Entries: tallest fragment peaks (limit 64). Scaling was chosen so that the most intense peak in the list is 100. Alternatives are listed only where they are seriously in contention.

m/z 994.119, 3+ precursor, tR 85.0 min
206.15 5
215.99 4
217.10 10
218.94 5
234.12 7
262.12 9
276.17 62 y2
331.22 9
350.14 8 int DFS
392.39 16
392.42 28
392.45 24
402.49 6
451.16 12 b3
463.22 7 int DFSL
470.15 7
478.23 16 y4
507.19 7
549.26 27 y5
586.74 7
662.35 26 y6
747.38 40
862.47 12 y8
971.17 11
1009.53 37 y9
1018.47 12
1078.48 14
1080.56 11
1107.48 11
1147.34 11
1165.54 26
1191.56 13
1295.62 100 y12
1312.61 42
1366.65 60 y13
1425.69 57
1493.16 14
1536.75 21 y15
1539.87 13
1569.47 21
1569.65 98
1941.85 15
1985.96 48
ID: (+42.01)-M(+15.99)FNPYSSNGGTVMGIAGNDFSLIASDTR (confidence 0.90)
Formula: C127H194N34O45S2
Calculated mass: 2979.3379 Da
Intensity explained: 39%
Cleavages seen: 10 of 27
Organism: Schistosoma mansoni
Stretches of unproven order: M1-N3, P4-M13, G14-I15, G17-D19, S21-L22, S25-D26, T27-R28

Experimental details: The sample was obtained from Schistosoma mansoni. Enzymatic digestion was performed using trypsin.